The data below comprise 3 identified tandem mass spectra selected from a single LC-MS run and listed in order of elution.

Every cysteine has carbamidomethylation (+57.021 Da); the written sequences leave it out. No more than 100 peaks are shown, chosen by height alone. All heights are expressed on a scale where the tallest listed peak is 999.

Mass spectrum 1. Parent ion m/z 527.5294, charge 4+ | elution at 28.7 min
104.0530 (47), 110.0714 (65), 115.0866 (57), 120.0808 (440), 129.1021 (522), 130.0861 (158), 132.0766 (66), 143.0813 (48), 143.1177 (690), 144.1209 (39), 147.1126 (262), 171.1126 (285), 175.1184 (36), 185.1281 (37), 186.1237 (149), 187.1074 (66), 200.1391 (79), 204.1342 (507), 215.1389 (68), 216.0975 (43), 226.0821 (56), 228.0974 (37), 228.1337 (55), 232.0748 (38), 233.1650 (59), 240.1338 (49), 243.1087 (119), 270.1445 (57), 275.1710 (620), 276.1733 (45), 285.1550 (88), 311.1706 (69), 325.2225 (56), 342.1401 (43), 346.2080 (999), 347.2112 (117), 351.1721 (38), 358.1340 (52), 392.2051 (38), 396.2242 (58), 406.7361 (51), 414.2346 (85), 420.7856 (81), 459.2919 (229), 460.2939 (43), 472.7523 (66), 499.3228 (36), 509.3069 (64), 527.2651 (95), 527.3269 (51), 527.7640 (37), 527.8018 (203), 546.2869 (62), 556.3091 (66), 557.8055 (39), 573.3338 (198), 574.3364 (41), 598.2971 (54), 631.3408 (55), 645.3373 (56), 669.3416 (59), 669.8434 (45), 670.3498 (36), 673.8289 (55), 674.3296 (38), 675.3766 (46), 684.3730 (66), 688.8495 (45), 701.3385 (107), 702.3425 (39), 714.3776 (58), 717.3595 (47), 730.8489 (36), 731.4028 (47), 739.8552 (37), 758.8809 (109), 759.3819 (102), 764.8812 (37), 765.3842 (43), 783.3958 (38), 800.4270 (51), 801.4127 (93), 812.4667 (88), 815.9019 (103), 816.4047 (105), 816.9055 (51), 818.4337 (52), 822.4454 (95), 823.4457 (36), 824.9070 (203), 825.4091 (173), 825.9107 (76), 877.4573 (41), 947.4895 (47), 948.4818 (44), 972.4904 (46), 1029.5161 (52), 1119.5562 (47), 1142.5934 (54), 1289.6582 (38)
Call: AVNQDKKNMLFSGTNIAAGK (0.99)
Formula: C90H151N27O29S; Calculated mass: 2106.0892 Da; Bonds covered: 13 of 19
Explained peaks: 104.0530 imm(M) | 115.0866 internal AA-28 | 120.0808 imm(F) | 129.1021 y1-18 | 130.0861 y1-17 | 143.0813 internal AA | 143.1177 a2 | 144.1209 a2 iso1 | 147.1126 y1 | 171.1126 b2 | 185.1281 internal IA | 186.1237 y2-18 | 187.1074 y2-17 | 200.1391 internal NI-28 | 204.1342 y2 | 216.0975 internal TN | 228.1337 internal NI | 243.1087 internal NQ | 275.1710 y3 | 276.1733 y3 iso1 | 285.1550 b3 | 346.2080 y4 | 347.2112 y4 iso1 | 358.1340 internal NQD | 459.2919 y5 | 460.2939 y5 iso1 | 556.3091 y6-17 | 573.3338 y6 | 574.3364 y6 iso1 | 645.3373 b11^2+ | 688.8495 b12^2+ | 714.3776 y8-17 | 717.3595 b13^2+ | 731.4028 y8 | 758.8809 b14-18^2+ | 759.3819 b14-18^2+ iso1 | 800.4270 y9-18 | 801.4127 y9-17 | 815.9019 b15-18^2+ | 816.4047 b15-18^2+ iso1 | 816.9055 b15-18^2+ iso2 | 818.4337 y9 | 824.9070 b15^2+ | 825.4091 b15^2+ iso1 | 825.9107 b15^2+ iso2 | 947.4895 y10-18 | 972.4904 b19-17^2+ | 1029.5161 b9 | 1142.5934 b10 | 1289.6582 b11

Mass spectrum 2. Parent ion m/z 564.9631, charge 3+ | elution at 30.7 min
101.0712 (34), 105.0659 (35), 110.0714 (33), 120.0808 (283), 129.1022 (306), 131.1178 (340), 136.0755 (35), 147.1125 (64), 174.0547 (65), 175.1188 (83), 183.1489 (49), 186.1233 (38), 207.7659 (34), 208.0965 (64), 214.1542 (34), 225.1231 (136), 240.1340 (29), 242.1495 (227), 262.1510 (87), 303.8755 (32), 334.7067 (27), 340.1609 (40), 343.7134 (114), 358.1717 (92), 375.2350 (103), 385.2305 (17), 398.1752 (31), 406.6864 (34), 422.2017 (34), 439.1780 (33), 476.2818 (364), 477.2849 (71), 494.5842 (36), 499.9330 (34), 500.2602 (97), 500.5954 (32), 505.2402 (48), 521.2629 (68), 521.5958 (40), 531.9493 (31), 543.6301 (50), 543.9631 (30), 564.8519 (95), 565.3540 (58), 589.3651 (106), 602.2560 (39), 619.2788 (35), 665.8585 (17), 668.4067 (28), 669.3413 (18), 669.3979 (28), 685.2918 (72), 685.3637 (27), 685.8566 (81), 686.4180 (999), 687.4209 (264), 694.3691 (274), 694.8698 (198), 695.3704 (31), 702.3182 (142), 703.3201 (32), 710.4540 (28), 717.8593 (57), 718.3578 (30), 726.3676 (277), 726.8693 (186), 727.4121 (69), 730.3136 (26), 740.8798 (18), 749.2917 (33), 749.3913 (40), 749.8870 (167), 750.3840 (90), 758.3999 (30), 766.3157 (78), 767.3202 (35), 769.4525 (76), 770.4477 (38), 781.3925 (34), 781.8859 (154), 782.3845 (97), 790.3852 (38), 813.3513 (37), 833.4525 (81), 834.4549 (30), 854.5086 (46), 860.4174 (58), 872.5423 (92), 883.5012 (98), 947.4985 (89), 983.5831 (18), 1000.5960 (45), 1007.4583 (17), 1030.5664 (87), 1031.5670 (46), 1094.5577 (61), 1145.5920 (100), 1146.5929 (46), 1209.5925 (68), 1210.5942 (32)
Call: LQGGKDFNM(ox)PLTISR (0.99)
Formula: C73H121N21O23S; Calculated mass: 1691.8665 Da; Bonds covered: 12 of 14
Explained peaks: 101.0712 imm(Q) | 120.0808 imm(F) | 175.1188 y1 | 186.1233 internal GK | 214.1542 a2 | 225.1231 b2-17 | 242.1495 b2 | 262.1510 y2 | 334.7067 y6-18^2+ | 343.7134 y6^2+ | 358.1717 internal GGKD | 375.2350 y3 | 422.2017 b8-17^2+ | 476.2818 y4 | 477.2849 y4 iso1 | 505.2402 internal KDFN | 543.6301 precursor-64^3+ | 543.9631 precursor-64^3+ iso1 | 589.3651 y5 | 668.4067 y6-18 | 669.3413 y11^2+ | 669.3979 y6-17 | 686.4180 y6 | 687.4209 y6 iso1 | 694.3691 y13-64^2+ | 694.8698 y13-64^2+ iso1 | 695.3704 y13-64^2+ iso2 | 717.8593 y13-17^2+ | 718.3578 y13-17^2+ iso1 | 726.3676 y13^2+ | 726.8693 y13^2+ iso1 | 769.4525 y7-64 | 781.3925 y14-18^2+ | 781.8859 y14-17^2+ | 782.3845 y14-17^2+ iso1 | 833.4525 y7 | 834.4549 y7 iso1 | 860.4174 b8 | 883.5012 y8-64 | 947.4985 y8 | 1007.4583 b9 | 1030.5664 y9-64 | 1031.5670 y9-64 iso1 | 1094.5577 y9 | 1145.5920 y10-64 | 1146.5929 y10-64 iso1 | 1209.5925 y10 | 1210.5942 y10 iso1

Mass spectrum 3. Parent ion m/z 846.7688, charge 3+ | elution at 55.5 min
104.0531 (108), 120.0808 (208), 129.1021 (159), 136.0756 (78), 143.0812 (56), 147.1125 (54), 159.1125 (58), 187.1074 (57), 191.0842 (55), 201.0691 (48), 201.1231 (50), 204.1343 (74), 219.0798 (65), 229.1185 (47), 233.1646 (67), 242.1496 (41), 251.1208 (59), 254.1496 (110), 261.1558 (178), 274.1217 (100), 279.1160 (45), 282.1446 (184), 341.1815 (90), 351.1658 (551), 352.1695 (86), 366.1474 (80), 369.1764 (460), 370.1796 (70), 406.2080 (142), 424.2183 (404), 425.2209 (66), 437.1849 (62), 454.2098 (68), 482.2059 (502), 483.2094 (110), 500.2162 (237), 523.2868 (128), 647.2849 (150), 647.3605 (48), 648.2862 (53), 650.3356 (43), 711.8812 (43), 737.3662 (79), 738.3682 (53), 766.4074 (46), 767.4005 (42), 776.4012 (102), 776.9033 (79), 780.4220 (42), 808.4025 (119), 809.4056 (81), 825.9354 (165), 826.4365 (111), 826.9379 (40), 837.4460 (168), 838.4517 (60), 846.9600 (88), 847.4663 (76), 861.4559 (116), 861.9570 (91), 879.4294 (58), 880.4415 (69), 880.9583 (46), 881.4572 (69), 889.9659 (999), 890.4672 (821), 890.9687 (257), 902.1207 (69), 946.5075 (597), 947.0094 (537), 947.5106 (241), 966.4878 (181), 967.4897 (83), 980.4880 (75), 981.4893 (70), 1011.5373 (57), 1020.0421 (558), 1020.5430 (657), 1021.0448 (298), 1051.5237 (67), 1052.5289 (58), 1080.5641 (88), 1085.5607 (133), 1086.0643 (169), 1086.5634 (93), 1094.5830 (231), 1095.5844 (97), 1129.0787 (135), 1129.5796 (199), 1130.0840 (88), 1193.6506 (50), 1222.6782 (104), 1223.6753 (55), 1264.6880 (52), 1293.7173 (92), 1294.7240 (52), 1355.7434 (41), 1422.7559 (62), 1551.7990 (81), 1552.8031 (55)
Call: (pyro)-QAVSMFLGAVEEAKKEGGTVVYGGK (0.99)
Formula: C113H180N28O36S; Calculated mass: 2537.2836 Da; Bonds covered: 20 of 24
Explained peaks: 104.0531 imm(M) | 120.0808 imm(F) | 129.1021 y1-18 | 136.0756 imm(Y) | 147.1125 y1 | 187.1074 y2-17 | 191.0842 internal SM-28 | 201.0691 internal SM-18 | 201.1231 internal TV | 204.1343 y2 | 219.0798 internal SM | 229.1185 internal VE | 242.1496 internal LGA | 251.1208 internal MF-28 | 254.1496 a3 | 261.1558 y3 | 279.1160 internal MF | 282.1446 b3 | 341.1815 a4 | 351.1658 b4-18 | 352.1695 b4-18 iso1 | 366.1474 internal SMF | 369.1764 b4 | 370.1796 b4 iso1 | 406.2080 y4-18 | 424.2183 y4 | 425.2209 y4 iso1 | 482.2059 b5-18 | 483.2094 b5-18 iso1 | 500.2162 b5 | 523.2868 y5 | 647.2849 b6 | 647.3605 y13^2+ | 648.2862 b6 iso1 | 711.8812 y14^2+ | 767.4005 y15-18^2+ | 776.4012 y15^2+ | 776.9033 y15^2+ iso1 | 780.4220 y8 | 825.9354 y16^2+ | 826.4365 y16^2+ iso1 | 826.9379 y16^2+ iso2 | 837.4460 y9 | 838.4517 y9 iso1 | 861.4559 y17^2+ | 861.9570 y17^2+ iso1 | 880.9583 y18-18^2+ | 881.4572 y18-17^2+ | 889.9659 y18^2+ | 890.4672 y18^2+ iso1 | 890.9687 y18^2+ iso2 | 946.5075 y19^2+ | 947.0094 y19^2+ iso1 | 947.5106 y19^2+ iso2 | 966.4878 y10 | 967.4897 y10 iso1 | 1011.5373 y20-17^2+ | 1020.0421 y20^2+ | 1020.5430 y20^2+ iso1 | 1021.0448 y20^2+ iso2 | 1085.5607 y21^2+ | 1086.0643 y21^2+ iso1 | 1086.5634 y21^2+ iso2 | 1094.5830 y11 | 1095.5844 y11 iso1 | 1129.0787 y22^2+ | 1129.5796 y22^2+ iso1 | 1130.0840 y22^2+ iso2 | 1222.6782 y12 | 1223.6753 y12 iso1 | 1293.7173 y13 | 1294.7240 y13 iso1 | 1422.7559 y14 | 1551.7990 y15 | 1552.8031 y15 iso1

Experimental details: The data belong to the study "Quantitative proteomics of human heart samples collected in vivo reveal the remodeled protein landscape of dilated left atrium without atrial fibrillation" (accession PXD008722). The biological material was derived from Homo sapiens. The sample: material: right atrium biopsy; clinical group: mitral valve regurgitation; fraction: 5. The digest was prepared with trypsin. Precursors were fragmented using HCD; instrument: Q Exactive.